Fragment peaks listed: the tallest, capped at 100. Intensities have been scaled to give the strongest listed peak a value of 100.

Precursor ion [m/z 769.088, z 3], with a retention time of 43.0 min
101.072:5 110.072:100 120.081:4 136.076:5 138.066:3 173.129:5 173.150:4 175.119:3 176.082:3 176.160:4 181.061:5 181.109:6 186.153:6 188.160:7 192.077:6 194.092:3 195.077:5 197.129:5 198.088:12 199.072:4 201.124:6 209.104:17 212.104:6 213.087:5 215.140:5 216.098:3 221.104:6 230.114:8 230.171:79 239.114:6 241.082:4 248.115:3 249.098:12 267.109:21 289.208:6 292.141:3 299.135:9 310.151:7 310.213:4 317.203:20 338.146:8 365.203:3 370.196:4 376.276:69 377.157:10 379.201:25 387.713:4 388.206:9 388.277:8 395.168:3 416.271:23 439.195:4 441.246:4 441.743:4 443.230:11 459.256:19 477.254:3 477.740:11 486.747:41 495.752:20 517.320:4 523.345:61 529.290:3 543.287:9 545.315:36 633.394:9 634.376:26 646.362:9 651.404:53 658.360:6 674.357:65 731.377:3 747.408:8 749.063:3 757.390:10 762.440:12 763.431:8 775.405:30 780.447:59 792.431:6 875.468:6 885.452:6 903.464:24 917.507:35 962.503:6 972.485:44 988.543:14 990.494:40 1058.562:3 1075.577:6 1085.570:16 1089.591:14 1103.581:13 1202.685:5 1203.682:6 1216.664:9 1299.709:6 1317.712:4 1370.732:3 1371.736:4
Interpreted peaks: 376.276: y1+ +K(tmt), 523.345: y2+ +F, 651.404: y3+ +Q, 780.447: y4+ +E, 917.507: y5+ +H, 459.256: y5++, 988.543: y6+ +A, 1089.591: y7+ +T, 1202.685: y8+ +L, 317.203: b1+ +(tmt)-S, 416.271: b2+ +V, 545.315: b3+ +E, 674.357: b4+ +E, 775.405: b5+ +T, 903.464: b6+ +Q, 990.494: b7+ +S, 1103.581: b8+ +L, 1216.664: b9+ +L, 1317.712: b10+ +T, 633.394: y3-H2O+, 634.376: y3-NH3+, 762.440: y4-H2O+, 757.390: b5-H2O+, 885.452: b6-H2O+, 972.485: b7-H2O+, 1085.570: b8-H2O+, 1299.709: b10-H2O+, 1370.732: b11-H2O+, 289.208: a1+, 388.277: a2+, 517.320: a3+, 646.362: a4+, 747.408: a5+, 875.468: a6+, 962.503: a7+, 173.129: int. SL-CO, 181.109: int. AH-CO, 197.129: int. LT-H2O, 198.088: int. QS-H2O, 201.124: int. SL, 209.104: int. AH, 212.104: int. TQ-H2O, 215.140: int. LT, 216.098: int. QS, 230.114: int. TQ, 239.114: int. HE-CO, 249.098: int. HE-H2O, 267.109: int. HE, 292.141: int. TAH-H2O, 310.151: int. TAH, 338.146: int. AHE, 377.157: int. HEQ-H2O, 395.168: int. HEQ, 439.195: int. TAHE, 101.072: Imm-Q, 110.072: Imm-H, 120.081: Imm-F, 230.171: tag ion, 1203.682: y8+ isotope, 1371.736: b11-H2O+ isotope
Likeliest peptide: (tmt)-SVEETQSLLTAHEQFK(tmt)
Conf.: very high, 99%
Also possible: none in contention
PTMs: a TMT 6/10/11-plex tag on the N-terminus and a TMT 6/10/11-plex tag on K16
Matched intensity: 80%
Bonds covered: 15 of 15
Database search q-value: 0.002
Protein: Alpha-actinin-3 (Actn3, O88990)
Taxon: Mus musculus

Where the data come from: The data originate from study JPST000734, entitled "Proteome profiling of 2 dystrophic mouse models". Species of origin: Mus musculus. Sample details: strain: C57BL/6 background; material: tibialis anterior muscle; health: mixed: healthy and Duchenne muscular dystrophy models; time: 80 weeks of age; multiplexed genotypes: wild type, mdx, mdx52 (3 mice each); fraction: IEF fraction 66. Proteins were proteolysed with trypsin. The fragmentation method was HCD, and the measurements were made on Q Exactive.